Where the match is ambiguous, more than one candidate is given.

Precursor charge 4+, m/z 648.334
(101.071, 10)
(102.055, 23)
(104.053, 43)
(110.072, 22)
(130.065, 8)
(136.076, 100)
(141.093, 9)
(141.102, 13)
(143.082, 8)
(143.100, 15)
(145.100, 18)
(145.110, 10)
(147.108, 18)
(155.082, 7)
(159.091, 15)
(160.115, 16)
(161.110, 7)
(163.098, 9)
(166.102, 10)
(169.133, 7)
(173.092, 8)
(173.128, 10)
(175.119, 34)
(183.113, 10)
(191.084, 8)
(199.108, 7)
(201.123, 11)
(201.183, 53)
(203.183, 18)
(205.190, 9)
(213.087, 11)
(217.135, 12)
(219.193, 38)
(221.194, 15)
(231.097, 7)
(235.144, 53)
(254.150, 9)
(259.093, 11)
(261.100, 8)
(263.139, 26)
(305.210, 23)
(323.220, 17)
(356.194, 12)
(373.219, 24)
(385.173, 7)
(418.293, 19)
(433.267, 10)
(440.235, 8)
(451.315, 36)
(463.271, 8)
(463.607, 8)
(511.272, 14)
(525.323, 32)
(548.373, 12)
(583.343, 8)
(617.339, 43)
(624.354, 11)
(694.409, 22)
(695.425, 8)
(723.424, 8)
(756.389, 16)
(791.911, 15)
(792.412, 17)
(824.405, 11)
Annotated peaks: {"y1": 175.119, "y3": 373.219, "y5": 617.339, "y6++": 525.323, "y10++": 756.389, "y11++": 791.911, "b2": 263.139, "y3-NH3": 356.194, "a2": 235.144, "E immonium": 102.055, "M immonium": 104.053, "Y immonium": 136.076, "intact tag": 305.210, "y11++ isotope": 792.412}
Best candidate: YVVTATEMLASMEDK(+304.21)PFPTR
Certainty: probable
Modified residues: an iTRAQ 8-plex tag on K15 | Theoretical neutral mass: 2589.3126 Da | Share of listed intensity explained: 41% | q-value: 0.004 | Neutral mass: 2589.307 Da | Order not fixed by the main ion series: Y1-V2, V3-L9, S11-D14, P16-F17, P18-T19

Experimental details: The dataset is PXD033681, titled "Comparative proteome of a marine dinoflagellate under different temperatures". The sample analysed here came from Prorocentrum donghaiense. Sample details: material: cells; medium: K medium in filtered seawater (30 psu); itraq mix: 19, 22, 25 and 28 °C, two biological replicates each. Peptides were generated by digestion with trypsin. The instrument in this experiment was Q Exactive; ions were fragmented by HCD.